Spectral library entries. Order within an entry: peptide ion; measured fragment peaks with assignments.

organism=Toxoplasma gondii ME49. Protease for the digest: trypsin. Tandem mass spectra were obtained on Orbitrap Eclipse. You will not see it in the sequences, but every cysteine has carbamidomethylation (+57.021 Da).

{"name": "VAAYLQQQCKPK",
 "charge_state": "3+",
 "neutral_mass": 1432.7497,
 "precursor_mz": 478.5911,
 "msms": [[101.071, 13, "Q immonium"], [103.785, 2], [115.086, 8, "int. AA-CO"], [129.065, 3], [129.102, 28, "y1-H2O"], [130.086, 5, "y1-NH3"], [131.118, 6], [136.064, 6], [136.075, 100, "Y immonium"], [136.210, 3], [143.081, 8, "int. AA"], [143.106, 6], [143.118, 82, "a2"], [146.092, 5], [147.113, 13, "y1"], [171.113, 70, "b2"], [197.128, 11], [204.730, 3], [207.113, 58, "int. AY-CO"], [215.139, 7], [225.123, 6], [226.155, 15, "y2-H2O"], [235.108, 48, "int. AY"], [239.114, 5], [240.098, 9], [242.150, 32, "b3"], [243.156, 4, "b3 13C"], [244.166, 66, "y2"], [249.160, 28, "int. YL-CO"], [257.125, 9, "int. QQ"], [261.124, 7], [272.106, 6], [277.155, 11, "int. YL"], [289.101, 5], [289.134, 21, "int. CK"], [306.145, 40, "int. AAY"], [313.187, 4], [331.161, 4], [348.194, 8, "int. AYL"], [351.131, 5], [368.157, 7], [370.207, 5, "int. LQQ"], [372.261, 19, "y3"], [385.184, 6, "int. QQQ"], [391.234, 6], [399.181, 6], [400.126, 7], [405.212, 11, "b4"], [417.196, 6], [419.230, 10, "int. AAYL"], [441.227, 5], [441.716, 6], [449.733, 19], [450.227, 35, "y7-NH3^2+"], [458.738, 11, "y7^2+"], [497.763, 10], [498.265, 11, "int. LQQQ"], [515.280, 38, "y8^2+"], [527.239, 6], [532.294, 25, "y4"], [533.287, 7], [545.241, 4], [552.278, 4], [588.802, 9], [596.814, 31, "y9^2+"], [597.314, 37, "y9^2+ 13C"], [610.309, 5], [623.819, 6, "y10-NH3^2+"], [632.331, 33, "y10^2+"], [632.833, 42, "y10^2+ 13C"], [642.338, 6], [643.326, 11, "y5-NH3"], [644.366, 5], [655.294, 7], [659.845, 5], [660.350, 28, "y5"], [667.849, 32, "y11^2+"], [668.352, 46, "y11^2+ 13C"], [673.314, 4], [715.400, 15], [753.374, 5], [770.390, 13], [771.387, 29, "y6-NH3"], [788.410, 55, "y6"], [881.432, 6], [882.427, 11], [898.460, 12], [899.443, 45, "y7-NH3"], [916.470, 59, "y7"], [1012.523, 5, "y8-NH3"], [1029.553, 47, "y8"], [1192.591, 5], [1193.621, 5]]}
P(correct): 0.99

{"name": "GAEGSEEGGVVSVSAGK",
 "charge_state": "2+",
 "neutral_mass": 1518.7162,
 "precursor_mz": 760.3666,
 "msms": [[101.071, 11, "a2"], [102.055, 11, "E immonium"], [105.780, 2], [117.813, 2], [129.065, 19, "b2"], [129.102, 4, "y1-H2O"], [144.713, 2], [147.113, 5, "y1"], [169.098, 4], [171.076, 3], [175.119, 6], [185.092, 6], [186.088, 3], [187.071, 10, "int. EG"], [187.107, 3, "y2-NH3"], [204.134, 17, "y2"], [213.087, 9], [217.083, 5, "int. SE"], [244.091, 3, "int. EGG"], [252.133, 6], [256.093, 11, "int. EGS-H2O"], [258.109, 11, "b3"], [259.093, 3, "int. EE"], [266.113, 5], [270.144, 5], [272.172, 100], [274.104, 4, "int. EGS"], [275.172, 13, "y3"], [284.124, 12], [300.121, 3], [315.132, 5, "b4"], [327.128, 3], [328.112, 3, "int. SEE-H2O"], [341.185, 3], [346.125, 4, "int. SEE"], [356.161, 3], [357.140, 6], [362.204, 63, "y4"], [367.123, 8], [367.163, 10], [384.150, 6, "b5-H2O"], [385.129, 4], [385.176, 5], [402.161, 6, "b5"], [403.146, 4, "int. EGSE"], [438.199, 23], [442.160, 4], [456.209, 13], [460.169, 3], [461.272, 13, "y5"], [465.282, 3], [468.175, 3], [482.307, 4], [483.254, 4], [495.182, 5], [496.167, 4], [513.196, 8, "b6-H2O"], [531.205, 4, "b6"], [548.305, 58, "y6"], [555.279, 16], [594.308, 3], [610.216, 4], [610.322, 3], [628.224, 4], [645.373, 40], [647.373, 48, "y7"], [660.242, 5, "b7"], [678.289, 3], [687.333, 5, "y15-H2O^2+"], [727.298, 4], [742.367, 5], [745.297, 3], [746.441, 12, "y8"], [751.355, 9, "precursor-H2O^2+"], [793.315, 4], [803.462, 31, "y9"], [807.332, 6], [814.374, 5], [855.351, 8, "b10-H2O"], [860.483, 98, "y10"], [873.363, 8, "b10"], [878.362, 8], [901.400, 20], [954.421, 4, "b11-H2O"], [965.399, 33], [971.510, 10, "y11-H2O"], [989.524, 67, "y11"], [1000.471, 8], [1064.468, 23], [1071.510, 6], [1100.562, 9, "y12-H2O"], [1118.568, 45, "y12"], [1135.508, 17], [1172.562, 7], [1187.587, 6, "y13-H2O"], [1205.600, 27, "y13"], [1236.547, 11], [1244.605, 9, "y14-H2O"], [1262.621, 45, "y14"], [1391.666, 4, "y15"]]}
P(correct): 0.99

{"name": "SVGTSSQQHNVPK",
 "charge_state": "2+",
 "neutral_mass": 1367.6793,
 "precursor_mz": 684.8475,
 "msms": [[114.092, 3], [129.102, 8, "y1-H2O"], [130.086, 2, "y1-NH3"], [131.082, 3, "int. GT-CO"], [147.113, 10, "y1"], [159.077, 3, "int. GT"], [159.113, 69, "a2"], [187.071, 2], [187.108, 27, "b2"], [199.072, 2], [209.130, 2], [226.155, 13, "y2-H2O"], [227.141, 2, "y2-NH3"], [228.097, 5], [244.131, 10, "b3"], [244.166, 100, "y2"], [252.110, 2, "int. HN"], [300.157, 4], [315.130, 2], [327.167, 3, "b4-H2O"], [343.235, 13, "y3"], [345.178, 6, "b4"], [351.179, 7, "int. HNV"], [396.195, 4], [414.196, 4, "b5-H2O"], [457.278, 12, "y4"], [461.209, 3], [469.245, 7, "y8^2+"], [479.237, 3, "int. QHNV"], [498.802, 4], [504.254, 3, "y9-NH3^2+"], [512.762, 11, "y9^2+"], [563.287, 12, "y10^2+"], [566.304, 3], [573.788, 5], [582.793, 15, "y11-H2O^2+"], [583.284, 4, "y11-NH3^2+"], [591.798, 62, "y11^2+"], [594.338, 18, "y5"], [601.565, 3], [605.671, 3], [606.310, 2], [612.823, 11], [624.090, 5], [630.310, 5], [634.693, 3], [634.817, 5], [641.331, 11, "y12^2+"], [641.578, 4], [646.074, 3], [649.704, 7], [658.076, 6], [658.328, 6], [662.580, 8], [664.724, 3], [666.840, 3], [669.339, 17], [669.583, 5], [673.841, 32], [675.842, 18, "precursor-H2O^2+"], [676.333, 6, "precursor-NH3^2+"], [680.601, 4], [682.297, 5], [691.033, 4], [692.718, 3], [694.330, 10], [696.707, 9], [705.368, 4, "y6-NH3"], [711.724, 7], [722.394, 9, "y6"], [726.318, 4], [739.728, 4], [754.748, 5], [781.357, 12], [786.718, 3], [840.363, 11], [850.456, 12, "y7"], [882.414, 6], [883.095, 3], [884.423, 3, "a9"], [894.424, 5], [911.437, 6], [912.420, 5, "b9"], [920.457, 4, "y8-NH3"], [921.420, 7], [937.485, 25, "y8"], [939.428, 42], [981.438, 4], [998.471, 3, "a10"], [1007.492, 5, "y9-NH3"], [1008.460, 3, "b10-H2O"], [1009.437, 3, "b10-NH3"], [1024.517, 42, "y9"], [1026.458, 24, "b10"], [1038.479, 5], [1097.531, 10, "a11"], [1107.526, 9, "b11-H2O"], [1125.533, 67, "b11"], [1164.571, 7, "y11-H2O"], [1182.585, 72, "y11"]]}
P(correct): 0.99

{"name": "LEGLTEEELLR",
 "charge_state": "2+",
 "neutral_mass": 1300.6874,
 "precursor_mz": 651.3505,
 "msms": [[101.047, 4], [102.055, 6, "E immonium"], [110.071, 10], [120.081, 14], [129.101, 7], [130.049, 5], [136.075, 14], [143.118, 8, "int. GL-CO"], [159.113, 10], [169.097, 9], [171.112, 10, "int. GL"], [173.092, 7], [175.119, 19, "y1"], [181.097, 7], [187.071, 6, "int. EG"], [187.144, 16], [197.130, 6], [199.107, 11], [201.122, 8], [215.139, 46, "a2"], [216.101, 7], [243.134, 25, "b2"], [280.165, 7], [300.156, 35, "b3"], [385.246, 16], [530.329, 12, "y4"], [580.331, 21], [635.353, 48], [659.376, 26, "y5"], [748.445, 10], [788.411, 34, "y6"], [806.371, 11], [808.370, 9], [862.483, 37], [889.465, 85, "y7"], [930.416, 9], [961.551, 22], [1002.538, 14, "y8"], [1041.555, 13, "y9-H2O"], [1059.569, 100, "y9"], [1062.602, 21], [1159.655, 10], [1188.625, 20, "y10"]]}
P(correct): 0.99

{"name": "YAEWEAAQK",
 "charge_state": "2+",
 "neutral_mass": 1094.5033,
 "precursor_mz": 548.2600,
 "msms": [[84.045, 3, "E-H2O immonium"], [84.081, 6, "K-NH3 immonium"], [86.096, 8], [91.399, 2], [101.071, 3, "Q immonium"], [102.055, 6, "E immonium"], [110.071, 3], [120.081, 3], [129.102, 11, "y1-H2O"], [130.065, 3], [130.086, 6, "y1-NH3"], [136.075, 100, "Y immonium"], [147.113, 13, "y1"], [149.484, 2], [159.077, 3], [159.091, 5, "W immonium"], [173.128, 5], [175.119, 11], [200.103, 4, "int. AQ"], [201.086, 6, "int. AE"], [201.122, 3], [204.132, 3], [207.113, 75, "a2"], [235.083, 4], [235.108, 44, "b2"], [240.135, 3], [257.162, 3, "y2-H2O"], [258.145, 11, "y2-NH3"], [270.124, 4], [275.172, 11, "y2"], [288.134, 3, "int. EW-CO"], [298.119, 9, "int. EW-H2O"], [316.128, 5, "int. EW"], [346.209, 17, "y3"], [364.151, 10, "b3"], [371.207, 5], [387.165, 4, "int. AEW"], [417.246, 23, "y4"], [427.163, 6], [458.203, 3, "int. WEAA"], [484.285, 4], [498.203, 6], [502.629, 4], [502.963, 3], [516.208, 5, "int. AEWE"], [530.300, 4], [546.288, 28, "y5"], [558.656, 4], [558.991, 7], [569.235, 5], [582.337, 6], [587.247, 7], [658.278, 3], [715.321, 4], [732.367, 45, "y6"], [741.404, 3], [843.399, 15, "y7-H2O"], [859.004, 3], [861.409, 63, "y7"], [873.001, 5], [883.308, 3], [894.448, 2], [895.438, 3], [932.446, 40, "y8"]]}
P(correct): 0.99

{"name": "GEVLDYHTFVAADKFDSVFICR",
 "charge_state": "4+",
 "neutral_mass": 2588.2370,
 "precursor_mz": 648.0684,
 "msms": [[110.071, 14, "H immonium"], [120.080, 22, "F immonium"], [124.039, 9], [129.102, 40], [136.075, 13, "Y immonium"], [141.066, 36], [159.076, 53, "a2"], [171.113, 6, "int. VA"], [173.129, 8], [175.119, 12, "y1"], [181.498, 10], [185.165, 16, "int. VL-CO"], [187.071, 73, "b2"], [197.092, 8], [201.124, 11, "int. EV-CO"], [213.160, 6, "int. VL"], [215.103, 10], [226.119, 16], [226.155, 11], [229.119, 6, "int. EV"], [239.113, 6, "int. HT"], [244.129, 14, "int. DK"], [249.124, 7, "int. TF"], [258.145, 9, "a3"], [268.165, 11], [286.140, 23, "b3"], [296.161, 16], [301.130, 15, "int. YH"], [311.174, 9], [314.172, 11], [328.188, 11, "int. VLD"], [335.150, 24, "y2"], [415.219, 10], [416.157, 12, "int. DYH"], [448.234, 30, "y3"], [517.207, 7, "int. DYHT"], [529.240, 9, "int. LDYH"], [586.301, 19, "y9^2+"], [595.304, 72, "y4"], [600.318, 6], [628.310, 8], [630.294, 10], [632.319, 12], [638.320, 15, "y16^3+"], [643.820, 6, "y10^2+"], [664.281, 6], [665.881, 6], [666.374, 7], [679.334, 11, "y11^2+"], [686.671, 11], [692.674, 20, "y17^3+"], [694.373, 20, "y5"], [714.854, 30, "y12^2+"], [715.915, 6], [719.348, 8], [725.013, 13], [729.366, 7], [731.017, 24, "y18^3+"], [762.367, 7], [762.707, 17], [763.352, 12], [763.942, 33], [764.434, 51], [768.711, 48, "y19^3+"], [777.360, 7], [781.404, 66, "y6"], [796.065, 14], [801.734, 25, "y20^3+"], [814.464, 35], [814.966, 64], [834.397, 7], [837.923, 31, "y14^2+"], [858.417, 7], [864.496, 9], [876.431, 17], [879.438, 8, "y15-H2O^2+"], [888.445, 52, "y15^2+"], [896.432, 89, "y7"], [905.424, 10], [924.589, 6], [947.480, 9], [948.466, 13, "y16-NH3^2+"], [956.973, 22, "y16^2+"], [975.495, 9], [991.559, 39], [1018.507, 7], [1038.511, 9, "y17^2+"], [1043.501, 100, "y8"], [1046.539, 7], [1062.493, 6, "b9"], [1087.527, 6], [1096.017, 17, "y18^2+"], [1133.537, 12], [1171.591, 13, "y9"], [1216.708, 15], [1217.711, 18], [1232.606, 9, "b11"], [1286.627, 15, "y10"], [1357.651, 9, "y11"], [1428.701, 10, "y12"]]}
P(correct): 0.99